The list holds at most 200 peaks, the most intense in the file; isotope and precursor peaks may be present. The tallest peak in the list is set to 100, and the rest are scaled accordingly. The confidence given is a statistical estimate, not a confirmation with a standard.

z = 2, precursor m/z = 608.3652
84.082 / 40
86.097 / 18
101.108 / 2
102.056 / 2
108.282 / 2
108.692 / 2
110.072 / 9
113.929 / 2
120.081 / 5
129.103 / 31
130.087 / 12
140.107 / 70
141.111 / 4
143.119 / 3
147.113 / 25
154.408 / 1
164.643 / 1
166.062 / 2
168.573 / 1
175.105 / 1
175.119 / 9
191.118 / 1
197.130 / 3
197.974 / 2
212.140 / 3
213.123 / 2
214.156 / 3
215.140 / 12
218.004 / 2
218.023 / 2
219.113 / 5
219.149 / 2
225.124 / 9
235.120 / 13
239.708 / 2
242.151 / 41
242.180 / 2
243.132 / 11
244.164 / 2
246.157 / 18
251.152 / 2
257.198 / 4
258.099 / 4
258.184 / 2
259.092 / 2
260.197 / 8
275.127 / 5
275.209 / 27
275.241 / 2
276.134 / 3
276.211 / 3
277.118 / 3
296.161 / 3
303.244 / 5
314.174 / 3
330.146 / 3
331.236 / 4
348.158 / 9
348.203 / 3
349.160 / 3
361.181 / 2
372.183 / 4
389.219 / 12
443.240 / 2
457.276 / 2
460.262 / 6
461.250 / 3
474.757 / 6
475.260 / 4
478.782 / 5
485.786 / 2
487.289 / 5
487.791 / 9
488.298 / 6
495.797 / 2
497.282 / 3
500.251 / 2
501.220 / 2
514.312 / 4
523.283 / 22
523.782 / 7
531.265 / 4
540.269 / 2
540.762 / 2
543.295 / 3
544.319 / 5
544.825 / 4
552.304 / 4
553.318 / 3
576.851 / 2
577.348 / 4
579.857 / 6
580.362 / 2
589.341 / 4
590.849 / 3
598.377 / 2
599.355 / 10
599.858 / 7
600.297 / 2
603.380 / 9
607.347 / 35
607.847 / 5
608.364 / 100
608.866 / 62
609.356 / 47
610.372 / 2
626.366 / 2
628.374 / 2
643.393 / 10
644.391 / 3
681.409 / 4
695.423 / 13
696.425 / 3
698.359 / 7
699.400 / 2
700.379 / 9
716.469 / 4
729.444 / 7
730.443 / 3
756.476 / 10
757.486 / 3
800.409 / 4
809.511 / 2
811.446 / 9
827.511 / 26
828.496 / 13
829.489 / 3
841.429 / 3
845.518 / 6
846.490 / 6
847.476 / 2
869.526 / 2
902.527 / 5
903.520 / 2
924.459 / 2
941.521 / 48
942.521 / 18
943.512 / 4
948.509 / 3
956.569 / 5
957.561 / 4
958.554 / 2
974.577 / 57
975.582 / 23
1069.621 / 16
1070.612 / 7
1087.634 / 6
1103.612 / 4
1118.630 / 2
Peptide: GK[Propionyl]FAIRPDKK - fairly confident
Elemental formula: C56H94N16O14
Precursor error: +1.9 ppm
Share of listed intensity explained: 54%
Bond coverage: 8 of 9
From protein: NADH-cytochrome b5 reductase 3 (CYB5R3, P00387)
Position in protein: 155-164
Observed mass: 1214.716 Da
Peak labels:
608.364 prec^2
608.866 prec^2 M+1
974.577 y8
941.521 b8
242.151 b2
84.082 imm. K-17
129.103 y1-18
275.209 y2
827.511 y7
147.113 y1
975.582 y8 M+1
942.521 b8 M+1
86.097 imm. L/I
1069.621 b9
389.219 b3
130.087 y1-17
643.393 y5
599.355 prec-18^2
756.476 y6
487.791 y8^2
225.124 b2-17
599.858 prec-18^2 M+1
729.444 b6
579.857 y9^2
488.298 internal FAIR
460.262 b4
487.289 y4
956.569 y8-18
120.081 imm. F
219.113 internal FA
257.198 y2-18
757.486 y6 M+1
730.443 b6 M+1
644.391 y5 M+1
276.211 y2 M+1
214.156 a2
497.282 internal RPDK
101.108 imm. K
258.184 y2-17
626.366 y5-17
809.511 y7-18
580.362 y9^2 M+1
191.118 internal FA-28

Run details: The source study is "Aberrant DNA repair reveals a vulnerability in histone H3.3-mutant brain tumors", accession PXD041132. Source organism: Homo sapiens. Digestion enzyme: trypsin. The measurements used Q Exactive HF as the mass spectrometer and HCD for fragmentation.